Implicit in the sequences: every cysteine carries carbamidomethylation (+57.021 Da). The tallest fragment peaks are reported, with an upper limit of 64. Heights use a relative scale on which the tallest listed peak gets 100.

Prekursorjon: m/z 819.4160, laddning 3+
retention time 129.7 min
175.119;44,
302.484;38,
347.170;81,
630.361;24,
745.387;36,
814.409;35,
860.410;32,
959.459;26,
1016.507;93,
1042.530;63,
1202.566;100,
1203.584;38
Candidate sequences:
1. PVGFDGAGIVEVLGEGVDDLAVGDR (90%)
Modifications: none; Matched intensity: 83%; Backbone bonds with an ion: 9 of 24; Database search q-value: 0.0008; Neutral mass: 2455.226 Da; Order not shown by the fragments: P1-I9, V10-E11, V12-L13, G14-E15, G16-V17, L20-V22, G23-D24
Fragment annotation:
m/z 175.119: y1
m/z 347.170: y3
m/z 630.361: y6
m/z 745.387: y7
m/z 814.409: b9
m/z 860.410: y8
m/z 1016.507: y10
m/z 1042.530: b11
m/z 1202.566: y12

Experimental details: Material from Microbacterium sp. was analysed. The sample: strain: HG3. Digestion of the proteins employed trypsin. Spectra were acquired on Q Exactive HF.